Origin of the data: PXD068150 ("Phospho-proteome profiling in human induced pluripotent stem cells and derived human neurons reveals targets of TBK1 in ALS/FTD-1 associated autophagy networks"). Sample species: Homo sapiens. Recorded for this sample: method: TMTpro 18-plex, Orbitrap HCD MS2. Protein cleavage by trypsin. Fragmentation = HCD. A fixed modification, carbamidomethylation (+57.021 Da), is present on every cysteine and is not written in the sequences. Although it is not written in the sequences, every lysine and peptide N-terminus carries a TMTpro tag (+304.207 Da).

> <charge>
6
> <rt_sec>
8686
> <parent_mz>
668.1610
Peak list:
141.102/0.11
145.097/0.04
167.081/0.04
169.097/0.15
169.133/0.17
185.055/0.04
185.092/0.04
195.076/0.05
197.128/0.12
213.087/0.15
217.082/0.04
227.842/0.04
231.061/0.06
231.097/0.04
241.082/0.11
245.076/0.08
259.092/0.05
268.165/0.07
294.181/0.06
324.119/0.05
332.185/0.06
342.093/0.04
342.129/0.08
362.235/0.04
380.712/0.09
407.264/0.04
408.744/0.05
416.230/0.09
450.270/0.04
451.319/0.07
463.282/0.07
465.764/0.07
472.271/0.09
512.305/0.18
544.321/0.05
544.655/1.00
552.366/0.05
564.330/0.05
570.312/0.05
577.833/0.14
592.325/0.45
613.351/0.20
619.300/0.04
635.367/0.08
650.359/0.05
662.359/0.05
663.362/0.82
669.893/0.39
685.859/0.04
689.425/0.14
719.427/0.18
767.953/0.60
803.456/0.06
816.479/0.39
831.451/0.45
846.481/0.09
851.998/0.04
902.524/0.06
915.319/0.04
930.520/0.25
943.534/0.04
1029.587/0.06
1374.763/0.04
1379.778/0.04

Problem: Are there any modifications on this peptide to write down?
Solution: Yes, the following: phosphorylation on T9.

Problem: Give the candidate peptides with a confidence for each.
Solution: GTEAPAVVT(ph)EEEDDDEETAPPVIAPRPDHTK (confidence 95%)

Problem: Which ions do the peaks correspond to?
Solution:
y1+ 451.32
y2+ 552.37
y3+ 689.43
y7++ 577.83
y8++ 613.35
y9++ 669.89
y10++ 719.43
y11++ 767.95
y11+++ 512.31
y12++ 816.48
y12+++ 544.66
y13++ 852.00
y14++ 902.52
b1+ 362.24
b2+ 463.28
b3+ 592.33
b4+ 663.36
b6+ 831.45
b7+ 930.52
b8+ 1029.59
a3+ 564.33
a4+ 635.37
a6+ 803.46
int(AP-CO) 141.10
int(AP) 169.10
int(PV-CO) 169.13
int(PD-CO) 185.09
int(PV) 197.13
int(PD) 213.09
int(ED-CO) 217.08
int(DD) 231.06
int(TE) 231.10
int(EE-H2O) 241.08
int(ED) 245.08
int(EE) 259.09
int(PAV) 268.17
int(PPV) 294.18
int(PPVI) 407.26

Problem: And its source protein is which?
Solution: Serine/threonine-protein kinase PAK 2 (PAK2, Q13177), residues 161 to 191.